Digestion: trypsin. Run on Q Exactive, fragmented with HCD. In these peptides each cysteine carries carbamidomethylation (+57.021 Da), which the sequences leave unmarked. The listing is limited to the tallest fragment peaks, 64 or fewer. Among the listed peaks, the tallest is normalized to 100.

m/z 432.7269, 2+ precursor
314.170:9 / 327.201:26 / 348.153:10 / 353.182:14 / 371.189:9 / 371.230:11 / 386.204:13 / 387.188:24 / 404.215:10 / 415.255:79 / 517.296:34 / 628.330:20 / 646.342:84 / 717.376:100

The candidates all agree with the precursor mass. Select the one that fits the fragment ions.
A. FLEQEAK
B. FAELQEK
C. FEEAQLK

FAELQEK, listed as B. The matched b and y ions number 1 for A, 5 for B and 1 for C.

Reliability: confident
Peak labels: 314.170 (AEL internal), 348.153 (b3), 353.182 (ELQ-H2O internal), 371.189 (ELQ internal), 386.204 (y3-H2O), 387.188 (y3-NH3), 404.215 (y3), 517.296 (y4), 628.330 (y5-H2O), 646.342 (y5), 717.376 (y6)